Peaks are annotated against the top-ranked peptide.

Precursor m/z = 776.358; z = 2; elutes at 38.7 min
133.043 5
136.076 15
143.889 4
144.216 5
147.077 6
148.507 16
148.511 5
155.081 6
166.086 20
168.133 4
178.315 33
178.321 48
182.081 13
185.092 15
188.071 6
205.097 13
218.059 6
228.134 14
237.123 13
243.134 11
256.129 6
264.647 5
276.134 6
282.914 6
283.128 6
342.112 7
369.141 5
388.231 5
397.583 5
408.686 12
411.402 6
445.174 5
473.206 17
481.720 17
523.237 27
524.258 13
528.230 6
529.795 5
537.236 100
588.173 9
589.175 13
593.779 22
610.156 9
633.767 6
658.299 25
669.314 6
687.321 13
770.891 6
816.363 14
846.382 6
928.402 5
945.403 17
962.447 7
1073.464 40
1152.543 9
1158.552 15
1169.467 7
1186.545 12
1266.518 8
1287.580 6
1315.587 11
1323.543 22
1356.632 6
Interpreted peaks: [(166.086, "y(1) +F"), (237.123, "y(2) +A"), (524.258, "b(4)"), (687.321, "b(5) +Y"), (816.363, "b(6) +E"), (408.686, "b(6)^2"), (945.403, "b(7) +E"), (473.206, "b(7)^2"), (1073.464, "b(8) +Q"), (537.236, "b(8)^2"), (1186.545, "b(9) +I"), (593.779, "b(9)^2"), (1315.587, "b(10) +E"), (658.299, "b(10)^2"), (669.314, "b(5)-H2O"), (528.230, "b(8)-H2O^2"), (1158.552, "a(9)"), (243.134, "int(IE)"), (136.076, "Imm-Y")]
Match: RTEHYEEQIEAF - 99%
Mods: none; Elemental formula: C68H98N18O24; Theoretical neutral mass: 1550.7001 Da; Share of listed intensity explained: 47%; Bond coverage: 8 of 11; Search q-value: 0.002; From protein: Complement component C9 (C9, P02748); Taxon: Homo sapiens; Observed mass: 1550.701 Da

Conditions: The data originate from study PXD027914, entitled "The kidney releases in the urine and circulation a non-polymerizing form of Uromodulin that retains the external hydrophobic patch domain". Organism of origin: Homo sapiens. Experimental condition: method: Orbitrap Fusion Lumos, chymotrypsin digest, EThcD. Proteolysis was carried out with chymotrypsin. Acquired with HCD fragmentation.